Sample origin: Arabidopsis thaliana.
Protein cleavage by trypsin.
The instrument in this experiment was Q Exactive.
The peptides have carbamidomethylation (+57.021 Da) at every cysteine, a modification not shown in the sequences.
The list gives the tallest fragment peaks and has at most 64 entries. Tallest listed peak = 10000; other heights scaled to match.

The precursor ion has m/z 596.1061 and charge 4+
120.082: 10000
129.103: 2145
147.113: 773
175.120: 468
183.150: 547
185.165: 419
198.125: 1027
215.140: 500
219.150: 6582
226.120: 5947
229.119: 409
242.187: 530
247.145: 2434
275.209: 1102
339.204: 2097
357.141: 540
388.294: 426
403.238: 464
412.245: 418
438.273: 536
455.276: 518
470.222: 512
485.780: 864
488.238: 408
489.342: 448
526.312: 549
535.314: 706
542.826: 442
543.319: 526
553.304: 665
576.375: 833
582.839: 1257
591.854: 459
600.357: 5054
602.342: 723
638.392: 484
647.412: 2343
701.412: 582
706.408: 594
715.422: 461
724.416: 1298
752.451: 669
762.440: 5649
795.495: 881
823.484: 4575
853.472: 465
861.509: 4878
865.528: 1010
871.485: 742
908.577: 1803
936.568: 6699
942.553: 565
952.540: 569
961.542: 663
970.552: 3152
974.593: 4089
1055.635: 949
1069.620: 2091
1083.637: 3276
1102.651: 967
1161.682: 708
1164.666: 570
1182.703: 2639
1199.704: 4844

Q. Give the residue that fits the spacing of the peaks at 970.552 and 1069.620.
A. The residue mass of valine (V) is 99.068, which matches the gap of 99.068.

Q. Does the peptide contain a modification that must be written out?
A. No, none.

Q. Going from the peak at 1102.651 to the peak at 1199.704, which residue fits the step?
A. Difference 97.053, in line with proline (P) (residue mass 97.053).

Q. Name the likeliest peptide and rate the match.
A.
- VFANLRPATVLPQLVDASTLKK 99%

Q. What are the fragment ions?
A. 120.082 immonium F, 129.103 y1-H2O+, 147.113 y1+, 198.125 int PQ-CO, 215.140 int TL, 219.150 a2+, 226.120 int PQ, 242.187 int LK, 247.145 b2+, 275.209 y2+, 339.204 int LPQ, 388.294 y3+, 438.273 y12+++, 455.276 int ANLR, 485.780 b9++, 489.342 y4+, 526.312 b10-H2O++, 535.314 b10++, 542.826 y10-H2O++, 543.319 y10-NH3++, 553.304 int PQLVD, 576.375 y5+, 591.854 b11++, 600.357 y11++, 647.412 y6+, 701.412 b6+, 762.440 y7+, 861.509 y8+, 942.553 a9+, 952.540 b9-H2O+, 970.552 b9+, 974.593 y9+, 1069.620 b10+, 1102.651 y10+, 1182.703 b11+, 1199.704 y11+